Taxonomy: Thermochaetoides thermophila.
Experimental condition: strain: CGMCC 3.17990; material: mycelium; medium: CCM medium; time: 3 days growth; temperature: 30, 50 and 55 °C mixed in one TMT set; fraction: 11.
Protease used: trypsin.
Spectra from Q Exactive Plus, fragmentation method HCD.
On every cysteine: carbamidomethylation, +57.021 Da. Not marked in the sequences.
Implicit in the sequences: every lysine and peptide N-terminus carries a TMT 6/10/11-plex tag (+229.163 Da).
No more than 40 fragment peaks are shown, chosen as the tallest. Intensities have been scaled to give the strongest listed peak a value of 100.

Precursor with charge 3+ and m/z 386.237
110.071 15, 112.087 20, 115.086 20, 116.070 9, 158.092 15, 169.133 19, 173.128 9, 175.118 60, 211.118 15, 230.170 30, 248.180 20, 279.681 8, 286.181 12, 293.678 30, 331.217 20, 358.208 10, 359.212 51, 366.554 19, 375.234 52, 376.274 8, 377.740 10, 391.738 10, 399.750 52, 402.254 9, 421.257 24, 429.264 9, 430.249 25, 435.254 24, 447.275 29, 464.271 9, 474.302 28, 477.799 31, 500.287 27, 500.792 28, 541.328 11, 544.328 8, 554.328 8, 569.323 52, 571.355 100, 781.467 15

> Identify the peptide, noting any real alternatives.
1. EARPVSLR [0.99]

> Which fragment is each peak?
m/z 175.118: y1
m/z 375.234: y3
m/z 474.302: y4
m/z 571.355: y5
m/z 286.181: y5²⁺
m/z 399.750: y7²⁺
m/z 359.212: b1
m/z 430.249: b2
m/z 293.678: b3²⁺
m/z 391.738: b5²⁺
m/z 435.254: b6²⁺
m/z 158.092: y1-NH3
m/z 358.208: y3-NH3
m/z 554.328: y5-NH3
m/z 781.467: y7-NH3
m/z 569.323: b3-NH3
m/z 331.217: a1
m/z 402.254: a2
m/z 112.087: Imm-R-NH3
m/z 230.170: intact tag